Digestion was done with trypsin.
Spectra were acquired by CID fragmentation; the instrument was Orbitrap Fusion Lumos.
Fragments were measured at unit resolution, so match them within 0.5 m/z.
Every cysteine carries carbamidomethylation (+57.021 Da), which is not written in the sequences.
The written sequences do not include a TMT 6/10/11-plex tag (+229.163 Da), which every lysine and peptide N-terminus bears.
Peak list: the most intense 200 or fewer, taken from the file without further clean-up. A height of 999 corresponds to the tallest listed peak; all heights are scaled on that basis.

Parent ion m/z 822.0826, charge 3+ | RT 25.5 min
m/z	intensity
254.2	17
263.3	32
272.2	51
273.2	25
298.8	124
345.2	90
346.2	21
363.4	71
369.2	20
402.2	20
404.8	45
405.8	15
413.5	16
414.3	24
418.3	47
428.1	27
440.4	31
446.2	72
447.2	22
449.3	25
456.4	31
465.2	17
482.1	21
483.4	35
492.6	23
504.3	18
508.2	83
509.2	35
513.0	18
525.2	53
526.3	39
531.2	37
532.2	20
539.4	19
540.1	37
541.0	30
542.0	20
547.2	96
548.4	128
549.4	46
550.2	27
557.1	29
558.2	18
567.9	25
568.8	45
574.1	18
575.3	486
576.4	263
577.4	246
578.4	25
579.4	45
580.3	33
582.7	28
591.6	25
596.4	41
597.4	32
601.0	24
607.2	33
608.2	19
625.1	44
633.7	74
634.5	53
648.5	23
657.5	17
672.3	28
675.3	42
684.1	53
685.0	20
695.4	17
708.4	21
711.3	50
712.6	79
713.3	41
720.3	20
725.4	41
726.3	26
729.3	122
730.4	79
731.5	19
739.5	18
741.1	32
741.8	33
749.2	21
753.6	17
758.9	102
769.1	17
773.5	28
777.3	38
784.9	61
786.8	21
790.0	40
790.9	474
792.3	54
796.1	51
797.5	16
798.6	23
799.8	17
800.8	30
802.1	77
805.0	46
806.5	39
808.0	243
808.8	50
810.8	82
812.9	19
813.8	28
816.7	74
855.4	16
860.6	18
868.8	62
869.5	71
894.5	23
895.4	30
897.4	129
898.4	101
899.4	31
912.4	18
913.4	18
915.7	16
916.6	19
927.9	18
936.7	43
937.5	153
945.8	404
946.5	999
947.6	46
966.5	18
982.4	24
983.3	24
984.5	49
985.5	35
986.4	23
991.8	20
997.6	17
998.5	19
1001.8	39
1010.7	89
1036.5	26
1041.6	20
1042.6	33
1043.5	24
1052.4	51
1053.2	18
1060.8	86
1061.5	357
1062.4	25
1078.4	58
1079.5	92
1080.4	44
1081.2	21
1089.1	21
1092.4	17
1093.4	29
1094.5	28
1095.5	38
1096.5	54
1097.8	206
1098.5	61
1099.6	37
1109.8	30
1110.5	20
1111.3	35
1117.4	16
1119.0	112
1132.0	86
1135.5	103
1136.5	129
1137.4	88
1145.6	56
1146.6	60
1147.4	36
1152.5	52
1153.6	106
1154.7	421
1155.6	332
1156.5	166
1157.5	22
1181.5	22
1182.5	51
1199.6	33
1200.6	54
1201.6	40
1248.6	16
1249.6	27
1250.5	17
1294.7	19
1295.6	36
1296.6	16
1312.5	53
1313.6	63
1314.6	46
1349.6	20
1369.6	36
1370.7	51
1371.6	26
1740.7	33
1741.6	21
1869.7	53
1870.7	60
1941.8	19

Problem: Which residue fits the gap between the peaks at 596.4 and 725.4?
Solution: Spacing 129.0 -> glutamate (E), residue mass 129.0.

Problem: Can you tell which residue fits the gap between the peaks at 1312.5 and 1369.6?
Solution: For a gap of 57.1, the match is glycine (G), with residue mass 57.0.

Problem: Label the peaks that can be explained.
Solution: 272.2 y2; 525.2 y4; 596.4 y5; 298.8 y5^2; 725.4 y6; 1095.5 y10; 548.4 y10^2; 1152.5 y11; 945.8 y20^2; 1060.8 y22^2; 345.2 b1; 446.2 b2; 575.3 b3; 672.3 b4; 729.3 b5; 897.4 b7; 984.5 b8; 1098.5 b10; 1199.6 b11; 1312.5 b12; 1369.6 b13; 508.2 y4-NH3; 1135.5 y11-NH3; 1136.5 b22-H2O^2; 547.2 a3 or y17^3; 447.2 b2 iso1; 509.2 y4-NH3 iso1; 985.5 b8 iso1; 1099.6 b10 iso1

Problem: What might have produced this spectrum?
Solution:
1) DTEPGPASGGTLGPSGEEAPRPR (0.99)

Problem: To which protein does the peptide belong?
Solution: Protein MTSS 2 (MTSS2, Q765P7), residues 404 to 426.

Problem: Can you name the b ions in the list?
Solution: b1, b2, b3, b4, b5, b7, b8, b10, b11, b12 and b13.